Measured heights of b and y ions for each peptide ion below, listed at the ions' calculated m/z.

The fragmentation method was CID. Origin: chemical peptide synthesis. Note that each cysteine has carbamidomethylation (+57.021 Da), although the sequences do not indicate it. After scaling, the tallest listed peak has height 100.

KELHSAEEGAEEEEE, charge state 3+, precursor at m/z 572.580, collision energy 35
254.65 1 b4++
258.14 1 b2+
277.10 3 y2+
298.16 1 b5++
333.68 1 b6++
371.23 1 b3+
398.20 1 b7++
406.15 1 y3+
462.72 1 b8++
491.24 1 b9++
508.29 1 b4+
526.75 5 b10++
535.19 2 y4+
591.28 11 b11++
595.32 1 b5+
655.80 15 b12++
664.23 1 y5+
666.36 1 b6+
720.32 23 b13++
729.80 1 y13++
735.27 1 y6+
784.84 100 b14++
792.29 1 y7+
794.32 1 y14++
795.40 1 b7+
921.33 1 y8+
924.44 1 b8+
981.46 1 b9+
1050.37 1 y9+
1052.50 1 b10+
1181.54 1 b11+
1208.44 1 y11+
1310.59 1 b12+
1345.50 1 y12+

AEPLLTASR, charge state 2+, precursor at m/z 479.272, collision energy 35
175.12 1 y1+
201.09 8 b2+
262.15 2 y2+
274.16 1 y5++
298.14 1 b3+
330.71 1 y6++
333.19 3 y3+
379.23 100 y7++
411.22 2 b4+
434.24 7 y4+
443.75 1 y8++
524.31 5 b5+
547.32 5 y5+
625.36 2 b6+
660.40 1 y6+
696.39 1 b7+
757.46 28 y7+
783.42 1 b8+
886.50 1 y8+

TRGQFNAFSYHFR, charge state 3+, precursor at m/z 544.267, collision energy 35
158.09 1 b3++
175.12 6 y1+
222.12 1 b4++
230.13 12 y3++
258.16 4 b2+
295.66 1 b5++
311.66 12 y4++
322.19 23 y2+
352.68 4 b6++
355.17 14 y5++
388.20 33 b7++
428.71 46 y6++
443.24 13 b4+
459.25 32 y3+
461.73 8 b8++
464.23 18 y7++
505.25 17 b9++
521.25 10 y8++
586.78 1 b10++
590.30 12 b5+
594.78 3 y9++
622.31 37 y4+
655.31 18 b11++
687.32 12 y11++
704.35 24 b6+
709.34 100 y5+
728.84 13 b12++
775.38 58 b7+
856.41 40 y6+
922.45 10 b8+
927.45 11 y7+
1009.48 6 b9+
1041.49 1 y8+
1172.55 3 b10+

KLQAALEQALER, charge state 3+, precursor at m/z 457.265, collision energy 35
175.12 9 y1+
209.13 2 y3++
221.14 1 b4++
242.19 3 b2+
244.65 8 y4++
256.66 4 b5++
304.16 36 y2+
308.67 30 y5++
313.21 16 b6++
370.24 17 b3+
373.20 20 y6++
377.73 60 b7++
417.25 90 y3+
429.74 30 y7++
441.76 100 b8++
477.27 73 b9++
488.28 83 y4+
500.77 8 y9++
512.32 53 b5+
533.82 17 b10++
564.80 2 y10++
598.34 19 b11++
616.34 55 y5+
621.35 2 y11++
625.40 45 b6+
745.38 10 y6+
754.45 28 b7+
858.47 2 y7+
882.50 5 b8+
929.51 1 y8+
953.54 3 b9+
1000.54 1 y9+
1066.63 1 b10+

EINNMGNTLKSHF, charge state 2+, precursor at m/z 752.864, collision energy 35
243.13 2 b2+
303.15 11 y2+
357.18 4 b3+
390.18 28 y3+
452.24 2 y8++
471.22 5 b4+
517.76 4 y9++
518.27 28 y4+
558.28 8 b10++
574.78 13 y10++
602.26 17 b5+
631.80 100 y11++
659.28 5 b6+
670.32 99 b12++
688.34 36 y12++
732.40 17 y6+
773.32 4 b7+
846.45 12 y7+
874.37 4 b8+
903.47 75 y8+
987.46 7 b9+
1034.51 22 y9+
1115.55 9 b10+
1148.55 12 y10+
1202.58 12 b11+
1262.59 10 y11+
1339.64 1 b12+

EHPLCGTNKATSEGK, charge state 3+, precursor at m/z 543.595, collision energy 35
147.11 1 y1+
182.58 1 b3++
204.13 8 y2+
239.13 1 b4++
267.11 12 b2+
296.65 1 y6++
333.18 1 y3+
347.65 1 b6++
360.70 1 y7++
364.16 1 b3+
398.18 1 b7++
417.72 1 y8++
420.21 1 y4+
455.20 2 b8++
468.24 1 y9++
477.25 1 b4+
496.75 3 y10++
519.25 1 b9++
521.26 2 y5+
554.76 1 b10++
576.77 7 y11++
592.29 3 y6+
605.29 1 b11++
633.31 2 y12++
637.28 1 b5+
648.80 1 b12++
681.84 100 y13++
694.30 1 b6+
713.33 8 b13++
720.39 1 y7+
741.84 1 b14++
795.35 1 b7+
834.43 1 y8+
909.39 1 b8+
935.48 1 y9+
992.50 1 y10+
1037.48 1 b9+
1108.52 1 b10+
1152.53 1 y11+
1209.57 1 b11+
1265.62 1 y12+

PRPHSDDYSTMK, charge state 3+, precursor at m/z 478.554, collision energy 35
139.58 1 y2++
147.11 13 y1+
176.11 1 b3++
190.10 1 y3++
244.64 54 b4++
254.16 26 b2+
278.15 8 y2+
288.16 27 b5++
315.15 1 y5++
345.67 43 b6++
351.21 1 b3+
379.20 6 y3+
403.18 61 b7++
466.23 100 y4+
484.71 9 b8++
488.27 48 b4+
528.23 12 b9++
542.22 6 y9++
575.30 4 b5+
578.75 40 b10++
590.75 25 y10++
629.30 42 y5+
644.27 34 b11++
668.80 7 y11++
690.33 3 b6+
744.32 52 y6+
805.36 6 b7+
859.35 24 y7+
946.38 23 y8+
968.42 2 b8+
1055.45 1 b9+
1083.44 1 y9+
1156.50 2 b10+

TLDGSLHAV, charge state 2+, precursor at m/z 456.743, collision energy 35
189.12 1 y2+
215.14 32 b2+
220.14 1 y4++
292.16 1 y6++
326.18 2 y3+
330.17 7 b3+
349.68 1 y7++
362.68 1 b7++
387.19 1 b4+
398.20 6 b8++
406.22 2 y8++
439.27 9 y4+
474.22 1 b5+
526.30 2 y5+
583.32 12 y6+
587.30 1 b6+
698.35 100 y7+
724.36 2 b7+
795.40 2 b8+
811.43 1 y8+

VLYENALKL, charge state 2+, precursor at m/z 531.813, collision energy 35
213.16 25 b2+
260.20 17 y2+
344.21 1 y6++
373.28 4 y3+
376.22 4 b3+
425.74 14 y7++
444.32 3 y4+
466.27 19 b8++
482.28 4 y8++
505.27 3 b4+
558.36 8 y5+
619.31 2 b5+
687.40 14 y6+
690.35 6 b6+
803.43 43 b7+
850.47 100 y7+
931.52 15 b8+
963.55 5 y8+

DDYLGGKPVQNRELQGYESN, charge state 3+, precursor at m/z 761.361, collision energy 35
220.09 2 y2+
231.06 1 b2+
349.14 6 y3+
375.18 1 b7++
394.12 10 b3+
423.70 1 b8++
473.24 1 b9++
507.21 6 b4+
512.20 2 y4+
537.27 1 b10++
548.26 1 y9++
564.23 2 b5+
569.22 11 y5+
594.29 1 b11++
605.28 1 y10++
621.25 2 b6+
669.31 2 y11++
672.34 6 b12++
697.28 9 y6+
718.84 1 y12++
736.86 7 b13++
749.35 8 b7+
793.40 26 b14++
810.36 2 y7+
831.42 1 y14++
846.40 1 b8+
857.43 67 b15++
859.93 8 y15++
885.94 17 b16++
888.44 48 y16++
939.41 2 y8+
944.98 16 y17++
945.47 16 b9+
967.47 100 b17++
1026.51 6 y18++
1032.00 95 b18++
1073.53 1 b10+
1075.51 63 b19++
1095.51 1 y9+
1187.57 1 b11+
1209.55 1 y10+
1337.61 1 y11+
1533.73 1 y13+

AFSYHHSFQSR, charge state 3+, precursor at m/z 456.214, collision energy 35
131.58 1 y2++
175.12 4 y1+
195.61 1 y3++
219.11 100 b2+
262.15 34 y2+
269.14 3 y4++
303.64 1 b5++
306.14 17 b3+
312.66 6 y5++
372.17 37 b6++
381.19 46 y6++
390.21 18 y3+
415.68 17 b7++
469.21 2 b4+
489.22 14 b8++
537.28 13 y4+
596.76 2 b10++
606.27 9 b5+
624.31 23 y5+
743.33 10 b6+
761.37 21 y6+
830.36 1 b7+
898.43 1 y7+
977.43 1 b8+